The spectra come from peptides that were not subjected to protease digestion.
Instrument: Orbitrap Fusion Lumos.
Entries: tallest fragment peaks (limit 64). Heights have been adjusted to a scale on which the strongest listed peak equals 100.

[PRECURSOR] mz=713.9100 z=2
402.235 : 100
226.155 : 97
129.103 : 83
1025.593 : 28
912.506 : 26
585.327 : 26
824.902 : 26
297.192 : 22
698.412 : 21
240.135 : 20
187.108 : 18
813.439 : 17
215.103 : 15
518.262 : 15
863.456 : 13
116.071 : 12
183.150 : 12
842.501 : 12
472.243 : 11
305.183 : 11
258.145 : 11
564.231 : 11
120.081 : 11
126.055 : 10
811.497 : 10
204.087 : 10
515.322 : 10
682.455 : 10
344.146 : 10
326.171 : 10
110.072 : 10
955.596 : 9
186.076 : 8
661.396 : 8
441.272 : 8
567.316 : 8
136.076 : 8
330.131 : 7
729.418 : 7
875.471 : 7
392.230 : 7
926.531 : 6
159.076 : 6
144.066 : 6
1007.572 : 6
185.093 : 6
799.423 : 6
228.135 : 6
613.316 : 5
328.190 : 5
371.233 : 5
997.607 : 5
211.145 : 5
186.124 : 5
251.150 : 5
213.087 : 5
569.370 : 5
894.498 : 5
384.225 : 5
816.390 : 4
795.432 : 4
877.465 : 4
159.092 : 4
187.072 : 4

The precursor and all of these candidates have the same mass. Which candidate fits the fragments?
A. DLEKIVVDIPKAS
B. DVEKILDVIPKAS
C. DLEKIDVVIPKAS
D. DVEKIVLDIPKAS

Answer: B

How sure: near certain
Peak annotations: 305.183 -> y3 +KAS; 402.235 -> y4 +P; 515.322 -> y5 +I; 729.418 -> y7 +DV; 842.501 -> y8 +L; 955.596 -> y9 +I; 215.103 -> b2 +DV; 344.146 -> b3 +E; 472.243 -> b4 +K; 585.327 -> b5 +I; 698.412 -> b6 +L; 813.439 -> b7 +D; 912.506 -> b8 +V; 1025.593 -> b9 +I; 661.396 -> b12++ +PKA; 159.076 -> y2-H2O; 384.225 -> y4-H2O; 567.316 -> b5-H2O; 795.432 -> b7-H2O; 894.498 -> b8-H2O; 1007.572 -> b9-H2O; 187.108 -> a2; 183.150 -> internal-IP-CO; 211.145 -> internal-IP; 226.155 -> internal-PK; 240.135 -> internal-EK-H2O; 258.145 -> internal-EK; 297.192 -> internal-PKA; 328.190 -> internal-LDV; 371.233 -> internal-EKI; 441.272 -> internal-ILDV